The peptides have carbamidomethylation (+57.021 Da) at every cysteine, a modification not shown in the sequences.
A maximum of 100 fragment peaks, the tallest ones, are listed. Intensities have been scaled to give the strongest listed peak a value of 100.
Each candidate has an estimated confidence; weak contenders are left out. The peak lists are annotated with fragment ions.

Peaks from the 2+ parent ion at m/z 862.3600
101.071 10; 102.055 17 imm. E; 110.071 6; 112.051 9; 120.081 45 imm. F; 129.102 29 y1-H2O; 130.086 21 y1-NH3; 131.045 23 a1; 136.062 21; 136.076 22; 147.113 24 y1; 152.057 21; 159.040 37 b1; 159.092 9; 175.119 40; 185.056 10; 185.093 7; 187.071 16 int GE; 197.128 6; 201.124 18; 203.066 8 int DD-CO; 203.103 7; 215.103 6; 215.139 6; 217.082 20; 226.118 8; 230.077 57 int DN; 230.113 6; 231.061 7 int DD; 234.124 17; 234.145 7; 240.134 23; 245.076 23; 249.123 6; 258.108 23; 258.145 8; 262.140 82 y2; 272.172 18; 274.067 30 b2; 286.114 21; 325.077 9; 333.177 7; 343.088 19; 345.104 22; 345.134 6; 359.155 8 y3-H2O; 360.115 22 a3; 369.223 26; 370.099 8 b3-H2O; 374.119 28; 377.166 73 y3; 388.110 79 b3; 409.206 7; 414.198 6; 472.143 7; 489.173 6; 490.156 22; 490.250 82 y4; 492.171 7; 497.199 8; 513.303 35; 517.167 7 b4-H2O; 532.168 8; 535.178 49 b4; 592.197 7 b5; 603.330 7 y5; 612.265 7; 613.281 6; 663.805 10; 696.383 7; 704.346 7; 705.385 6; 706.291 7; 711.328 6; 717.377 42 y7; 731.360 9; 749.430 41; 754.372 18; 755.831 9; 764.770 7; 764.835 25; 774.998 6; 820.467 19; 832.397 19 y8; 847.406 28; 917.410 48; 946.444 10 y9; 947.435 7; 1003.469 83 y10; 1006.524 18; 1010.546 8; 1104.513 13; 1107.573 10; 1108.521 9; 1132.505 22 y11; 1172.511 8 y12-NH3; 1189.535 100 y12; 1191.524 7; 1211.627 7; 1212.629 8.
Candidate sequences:
  [+43.0058]-DDNFGEGNDGGILDDK (confidence 99%)
Modifications: carbamylation on the N-terminus | Molecular formula: C69H102N20O32 | Calculated monoisotopic mass: 1722.6969 Da | Intensity explained: 52% | Protein: Double-strand-break repair protein rad21 homolog (RAD21, O60216) | Taxon: Homo sapiens | Precursor neutral mass: 1722.705 Da | Order taken from the database: none

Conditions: The biological material was derived from Homo sapiens. Proteins were proteolysed with trypsin. Which fragmentation method? HCD.